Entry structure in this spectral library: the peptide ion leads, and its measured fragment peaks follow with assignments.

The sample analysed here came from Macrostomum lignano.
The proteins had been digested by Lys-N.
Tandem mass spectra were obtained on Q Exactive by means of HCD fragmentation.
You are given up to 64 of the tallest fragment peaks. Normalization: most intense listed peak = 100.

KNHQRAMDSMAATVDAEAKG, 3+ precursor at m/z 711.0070
101.072|3 [immonium Q],
101.108|3 [a1],
102.056|7 [immonium E],
104.053|3 [immonium M],
110.072|17 [immonium H],
115.087|2,
116.071|5,
120.081|5,
129.103|100,
133.061|4,
136.076|5,
159.077|3 [internal DA-28],
169.098|2,
173.092|4 [internal AT],
173.129|4 [internal TV-28],
178.054|4,
187.072|4 [internal DA],
187.108|7 [y2-17],
200.140|15 [internal AK],
201.088|4 [internal AE],
201.124|3 [internal TV],
204.135|21 [y2],
209.093|3,
211.367|3,
226.119|6 [b2-17],
227.114|5,
243.146|3 [b2],
275.172|14 [y3],
316.115|4 [internal DAE],
316.150|4 [internal TVD],
387.152|3 [internal DAEA],
387.188|3 [y4-17],
393.221|2,
475.252|7 [y5],
491.239|8 [b8^2],
526.244|3 [b9-17^2],
534.755|6 [b9^2],
562.276|8,
590.280|6 [y6],
591.275|3 [b10-18^2],
591.764|4 [b10-17^2],
600.275|7 [b10^2],
621.797|3,
627.280|4 [b11-17^2],
635.794|12 [b11^2],
662.796|4 [b12-17^2],
670.367|4,
671.311|12 [b12^2],
689.351|5 [y7],
705.333|3 [parent-17^3],
712.831|9 [b13-18^2],
721.837|9 [b13^2],
762.367|2 [b14-18^2],
762.865|3 [b14-17^2],
790.396|5 [y8],
820.374|3 [b15-17^2],
828.885|11 [b15^2],
861.435|5 [y9],
864.406|4 [b16^2],
928.925|4 [b17^2],
932.471|5 [y10],
944.936|3 [y18^2],
964.445|4 [b18^2],
981.472|3 [b8]
Confidence: high, 99%

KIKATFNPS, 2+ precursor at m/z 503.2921
101.072|3,
101.108|2 [a1],
102.056|5,
110.072|15,
112.088|2,
115.087|3,
116.071|8,
120.066|2,
120.081|26 [immonium F],
129.103|55,
130.050|5,
133.043|2,
133.061|2,
136.076|5,
141.103|2,
147.077|5,
155.082|2 [internal AT-18],
155.118|3,
156.077|2,
157.134|2,
169.098|2,
173.092|2 [internal AT],
175.119|4,
183.113|2,
183.150|2,
185.093|6 [y2-18],
187.108|2,
197.165|3,
199.181|4,
200.140|2 [internal KA],
201.124|2,
203.103|100 [y2],
212.104|2 [internal NP],
213.088|2,
221.129|2,
226.119|2,
241.082|2,
242.187|4 [b2],
283.093|3,
300.119|2 [y3-17],
317.146|2 [y3],
331.224|2,
370.282|3 [b3],
379.730|2,
393.728|2 [b7-17^2],
422.276|2,
423.308|2 [b4-18],
434.204|2 [internal ATFN],
441.320|2 [b4],
448.258|2 [internal KATF],
517.279|2,
527.263|2,
542.367|3 [b5],
545.273|8,
562.300|4,
661.441|2 [a6],
671.427|2 [b6-18],
689.436|4 [b6],
758.459|3,
764.395|2 [y7],
778.322|4,
785.469|2 [b7-18],
786.453|6 [b7-17],
803.479|16 [b7]
Confidence: high, 99%

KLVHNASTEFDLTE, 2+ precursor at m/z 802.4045
102.056|11 [immonium E],
110.072|28 [immonium H],
116.071|6,
120.081|37 [immonium F],
129.103|33,
130.050|8 [y1-18],
133.061|6,
136.076|11,
148.061|38 [y1],
169.134|5,
178.054|13,
183.150|6,
187.108|6,
187.144|10 [internal LT-28],
197.129|7 [internal LT-18],
201.124|12 [internal DL-28],
203.103|7,
210.026|5,
213.088|6,
215.140|24 [internal LT],
229.119|8 [internal DL],
231.098|32 [y2-18],
234.109|7,
237.135|8 [internal VH],
242.187|5 [b2],
249.108|100 [y2],
252.110|6 [internal HN],
263.103|14 [internal FD],
269.107|29,
300.119|5,
312.156|6 [internal DLT-18],
323.245|5 [b3-18],
330.165|8 [internal DLT],
341.255|12 [b3],
344.182|8 [y3-18],
350.165|42,
362.193|5 [y3],
368.176|32,
374.136|8 [internal EFD-18],
392.145|5 [internal EFD],
417.236|6 [b8-18^2],
435.188|18,
459.212|5 [y4-18],
478.315|20 [b4],
481.757|12 [b9-18^2],
490.762|26 [b9^2],
493.191|5 [internal TEFD],
534.256|7,
564.297|10 [b10^2],
592.358|8 [b5],
612.805|9 [b11-18^2],
621.810|79 [b11^2],
655.340|7,
663.395|14 [b6],
678.352|9 [b12^2],
750.427|8 [b7],
833.465|5 [b8-18],
851.476|9 [b8],
902.365|10,
980.518|22 [b9],
1127.586|10 [b10],
1224.602|5 [b11-18],
1242.613|41 [b11],
1355.697|14 [b12]
Confidence: high, 99%

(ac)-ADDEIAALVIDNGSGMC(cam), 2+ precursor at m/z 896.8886
102.056|4 [immonium E],
104.053|8 [immonium M],
104.108|4,
110.072|4,
114.055|9 [b1],
116.017|5,
120.081|17,
126.055|4,
129.103|10,
133.043|16 [immonium C(cam)],
136.076|5,
138.055|13,
162.022|18,
168.066|4,
178.053|4,
179.049|100 [y1],
184.073|7,
185.129|3 [internal IA],
185.165|3 [internal LV-28],
203.067|4 [internal DD-28],
204.087|5,
210.026|2,
213.160|3 [internal LV],
229.082|11 [b2],
231.062|19 [internal DD],
243.134|2 [internal EI],
245.077|24 [internal DE],
256.166|8 [internal IAA],
257.125|4,
284.197|4 [internal ALV],
310.089|16 [y2],
316.113|5 [a3],
327.239|3,
332.109|3,
342.094|7 [internal DDE-18],
344.109|45 [b3],
354.142|3,
355.234|7 [internal AALV],
360.104|33 [internal DDE],
367.110|8 [y3],
396.115|4,
414.127|3,
427.183|3,
445.158|5 [a4],
454.143|5 [y4],
455.142|6 [b4-18],
468.319|3,
469.169|4,
473.152|84 [b4],
486.195|2,
493.154|3 [y5-18],
511.165|5 [y5],
527.156|4,
540.231|4,
545.167|6,
558.244|3 [a5],
568.226|7 [b5-18],
586.236|53 [b5],
625.206|3 [y6],
639.262|5 [b6-18],
657.274|61 [b6],
728.311|40 [b7],
841.394|11 [b8],
940.462|3 [b9]
Confidence: high, 99%